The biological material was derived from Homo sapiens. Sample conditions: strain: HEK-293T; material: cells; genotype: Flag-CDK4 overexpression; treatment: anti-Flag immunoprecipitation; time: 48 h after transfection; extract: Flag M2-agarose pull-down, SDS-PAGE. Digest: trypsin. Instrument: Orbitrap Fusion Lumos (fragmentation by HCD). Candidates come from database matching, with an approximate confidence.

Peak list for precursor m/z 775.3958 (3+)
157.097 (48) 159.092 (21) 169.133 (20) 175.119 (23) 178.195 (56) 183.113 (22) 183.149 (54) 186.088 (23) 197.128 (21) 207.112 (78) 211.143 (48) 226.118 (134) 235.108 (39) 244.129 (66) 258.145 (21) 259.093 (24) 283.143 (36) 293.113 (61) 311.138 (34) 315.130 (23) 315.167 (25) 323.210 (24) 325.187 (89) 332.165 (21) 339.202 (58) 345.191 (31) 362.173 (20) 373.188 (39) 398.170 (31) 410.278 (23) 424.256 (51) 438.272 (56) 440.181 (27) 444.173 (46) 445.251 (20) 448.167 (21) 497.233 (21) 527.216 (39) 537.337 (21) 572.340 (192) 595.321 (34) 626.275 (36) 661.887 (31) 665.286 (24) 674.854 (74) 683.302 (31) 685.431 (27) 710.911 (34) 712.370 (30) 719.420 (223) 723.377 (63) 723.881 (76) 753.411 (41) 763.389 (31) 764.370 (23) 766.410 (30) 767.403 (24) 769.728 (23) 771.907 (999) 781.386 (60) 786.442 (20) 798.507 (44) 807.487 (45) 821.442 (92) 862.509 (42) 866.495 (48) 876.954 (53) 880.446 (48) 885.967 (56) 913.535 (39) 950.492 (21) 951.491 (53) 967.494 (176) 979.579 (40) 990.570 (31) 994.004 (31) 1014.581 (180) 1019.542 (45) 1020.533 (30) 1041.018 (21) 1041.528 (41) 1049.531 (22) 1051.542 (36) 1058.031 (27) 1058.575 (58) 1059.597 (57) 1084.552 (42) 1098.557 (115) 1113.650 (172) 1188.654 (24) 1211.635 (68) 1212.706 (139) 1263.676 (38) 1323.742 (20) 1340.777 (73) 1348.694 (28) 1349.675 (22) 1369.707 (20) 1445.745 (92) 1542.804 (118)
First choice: GVSFYEVPPHLFAVAD[+57.0215]TVYR, 0.40
Peak annotations:
* 157.097 = b2
* 169.133 = internal VP-28
* 175.119 = y1
* 197.128 = internal VP
* 207.112 = internal SF-28
* 226.118 = b3-18
* 235.108 = internal SF
* 244.129 = b3
* 283.143 = internal FY-28
* 293.113 = internal YE
* 311.138 = internal FY
* 373.188 = b4-18
* 398.170 = internal SFY
* 440.181 = internal FYE
* 527.216 = internal SFYE
* 665.286 = b6-18
* 674.854 = y11^2
* 683.302 = b6
* 723.377 = y12^2
* 723.881 = y12^2 M+1
* 763.389 = b14-18^2
* 764.370 = b7-18
* 769.728 = prec-17^3
* 771.907 = y13^2
* 781.386 = y6
* 821.442 = y14^2
* 876.954 = y15-18^2
* 880.446 = y7
* 885.967 = y15^2
* 951.491 = y8
* 967.494 = y16^2
* 994.004 = b18^2
* 1041.018 = y17^2
* 1041.528 = y17^2 M+1
* 1084.552 = y18^2
* 1098.557 = y9
* 1211.635 = y10
* 1348.694 = y11
* 1445.745 = y12
* 1542.804 = y13